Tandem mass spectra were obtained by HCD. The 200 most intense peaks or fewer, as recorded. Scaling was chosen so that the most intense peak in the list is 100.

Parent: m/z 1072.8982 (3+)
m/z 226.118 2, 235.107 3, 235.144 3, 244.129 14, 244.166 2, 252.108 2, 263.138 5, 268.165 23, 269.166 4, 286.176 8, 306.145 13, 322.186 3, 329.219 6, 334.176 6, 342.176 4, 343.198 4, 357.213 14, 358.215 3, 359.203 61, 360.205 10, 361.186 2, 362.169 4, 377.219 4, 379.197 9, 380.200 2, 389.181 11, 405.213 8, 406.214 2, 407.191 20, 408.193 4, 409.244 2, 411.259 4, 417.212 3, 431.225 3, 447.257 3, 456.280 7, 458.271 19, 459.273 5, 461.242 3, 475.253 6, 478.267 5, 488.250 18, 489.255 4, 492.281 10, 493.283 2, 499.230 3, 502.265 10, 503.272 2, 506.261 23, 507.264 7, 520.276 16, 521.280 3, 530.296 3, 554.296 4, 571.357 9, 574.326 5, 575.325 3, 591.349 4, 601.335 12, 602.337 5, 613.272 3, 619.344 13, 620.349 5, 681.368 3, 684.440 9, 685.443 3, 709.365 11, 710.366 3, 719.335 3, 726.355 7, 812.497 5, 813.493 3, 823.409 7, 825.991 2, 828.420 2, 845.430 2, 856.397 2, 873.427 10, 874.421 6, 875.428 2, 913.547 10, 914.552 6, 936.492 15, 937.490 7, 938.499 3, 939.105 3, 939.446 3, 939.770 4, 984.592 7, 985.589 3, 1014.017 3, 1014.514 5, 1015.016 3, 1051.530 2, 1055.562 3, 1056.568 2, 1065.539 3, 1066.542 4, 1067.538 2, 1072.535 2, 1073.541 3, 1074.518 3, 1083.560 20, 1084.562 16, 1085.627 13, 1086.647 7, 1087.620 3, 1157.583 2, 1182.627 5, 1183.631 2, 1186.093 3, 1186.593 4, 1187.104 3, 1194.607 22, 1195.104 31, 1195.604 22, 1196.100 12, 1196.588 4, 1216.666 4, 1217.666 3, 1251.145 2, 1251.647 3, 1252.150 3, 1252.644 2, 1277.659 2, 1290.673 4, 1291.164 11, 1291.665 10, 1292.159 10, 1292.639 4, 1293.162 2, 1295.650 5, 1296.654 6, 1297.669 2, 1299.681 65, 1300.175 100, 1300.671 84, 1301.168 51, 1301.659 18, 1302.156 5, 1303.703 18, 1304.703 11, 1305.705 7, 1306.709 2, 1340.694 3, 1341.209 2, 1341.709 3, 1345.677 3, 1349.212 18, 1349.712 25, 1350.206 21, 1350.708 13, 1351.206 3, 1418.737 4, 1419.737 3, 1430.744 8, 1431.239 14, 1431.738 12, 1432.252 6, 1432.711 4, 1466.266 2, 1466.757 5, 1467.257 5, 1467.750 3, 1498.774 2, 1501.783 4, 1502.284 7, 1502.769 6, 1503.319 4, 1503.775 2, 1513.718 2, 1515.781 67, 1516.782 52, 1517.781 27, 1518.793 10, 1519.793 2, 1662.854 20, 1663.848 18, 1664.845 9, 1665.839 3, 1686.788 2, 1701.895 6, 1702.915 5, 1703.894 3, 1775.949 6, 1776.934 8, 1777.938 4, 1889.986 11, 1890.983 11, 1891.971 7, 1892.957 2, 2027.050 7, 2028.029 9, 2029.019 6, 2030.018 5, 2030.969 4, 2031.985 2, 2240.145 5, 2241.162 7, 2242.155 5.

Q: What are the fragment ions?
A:
* 359.20 = y3+ +PSR
* 458.27 = y4+ +V
* 571.36 = y5+ +L
* 684.44 = y6+ +L
* 812.50 = y7+ +Q
* 913.55 = y8+ +T
* 984.59 = y9+ +A
* 1085.63 = y10+ +T
* 1216.67 = y11+ +M
* 1303.70 = y12+ +S
* 1418.74 = y13+ +D
* 1515.78 = y14+ +P
* 1662.85 = y15+ +F
* 1775.95 = y16+ +L
* 1889.99 = y17+ +N
* 2027.05 = y18+ +H
* 1014.02 = y18++
* 1194.61 = y21++ +PTY
* 1251.15 = y22++ +L
* 1299.68 = y23++ +P
* 1349.21 = y24++ +V
* 1430.74 = y25++ +Y
* 1466.27 = y26++ +A
* 1501.78 = y27++ +A
* 286.18 = b3+ +ITA
* 357.21 = b4+ +A
* 520.28 = b5+ +Y
* 619.34 = b6+ +V
* 1701.90 = b15+
* 1066.54 = b19++
* 342.18 = y3-NH3+
* 1498.77 = y14-NH3+
* 823.41 = y15-NH3++
* 936.49 = y17-H2O++
* 1186.09 = y21-NH3++
* 1290.67 = y23-H2O++
* 1291.16 = y23-NH3++
* 1340.69 = y24-NH3++
* 268.17 = b3-H2O+
* 502.27 = b5-H2O+
* 601.34 = b6-H2O+
* 329.22 = a4+
* 492.28 = a5+
* 591.35 = a6+
* 226.12 = int. TAA-H2O
* 235.11 = int. AY
* 235.14 = int. YV-CO
* 244.13 = int. TAA
* 252.11 = int. HN
* 263.14 = int. YV
* 306.15 = int. AAY
* 334.18 = int. AYV
* 343.20 = int. TQL
* 358.22 = int. LFP
* 362.17 = int. PTY
* 405.21 = int. AAYV
* 407.19 = int. TAAY
* 409.24 = int. PLPT
* 456.28 = int. TQLL
* 475.25 = int. LPTY
* 499.23 = int. PTYH
* 613.27 = int. PTYHN
* 709.37 = int. PLPTYH
* 726.36 = int. PTYHNL
* 269.17 = b3-H2O+ isotope
* 360.21 = y3+ isotope
* 406.21 = int. AAYV isotope
* 408.19 = int. TAAY isotope
* 459.27 = y4+ isotope
* 493.28 = a5+ isotope
* 503.27 = b5-H2O+ isotope
* 521.28 = b5+ isotope
* 602.34 = b6-H2O+ isotope
* 620.35 = b6+ isotope
* 685.44 = y6+ isotope
* 710.37 = int. PLPTYH isotope
* 914.55 = y8+ isotope
* 985.59 = y9+ isotope
* 1014.51 = y18++ isotope
* 1015.02 = y18++ 2nd isotope
* 1186.59 = y21-NH3++ isotope
* 1187.10 = y21-NH3++ 2nd isotope
* 1195.10 = y21++ isotope
* 1195.60 = y21++ 2nd isotope
* 1196.10 = y21++ 3rd isotope
* 1217.67 = y11+ isotope
* 1251.65 = y22++ isotope
* 1252.15 = y22++ 2nd isotope
* 1252.64 = y22++ 3rd isotope
* 1291.67 = y23-NH3++ isotope
* 1292.16 = y23-NH3++ 2nd isotope
* 1300.18 = y23++ isotope
* 1300.67 = y23++ 2nd isotope
* 1301.17 = y23++ 3rd isotope
* 1304.70 = y12+ isotope
* 1305.71 = y12+ 2nd isotope
* 1306.71 = y12+ 3rd isotope
* 1349.71 = y24++ isotope
* 1350.21 = y24++ 2nd isotope
* 1350.71 = y24++ 3rd isotope
* 1419.74 = y13+ isotope
* 1431.24 = y25++ isotope
* 1431.74 = y25++ 2nd isotope
* 1466.76 = y26++ isotope
* 1467.26 = y26++ 2nd isotope
* 1467.75 = y26++ 3rd isotope
* 1502.28 = y27++ isotope
* 1516.78 = y14+ isotope
* 1517.78 = y14+ 2nd isotope
* 1518.79 = y14+ 3rd isotope
* 1663.85 = y15+ isotope
* 1664.85 = y15+ 2nd isotope
* 1665.84 = y15+ 3rd isotope
* 1890.98 = y17+ isotope
* 1891.97 = y17+ 2nd isotope

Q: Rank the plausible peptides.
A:
* ITAAYVPLPTYHNLFPDSMTATQLLVPSR [99%]

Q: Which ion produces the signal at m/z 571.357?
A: Assignment for m/z 571.357: y5+, i.e. the last 5 residues (LVPSR), charge 1+.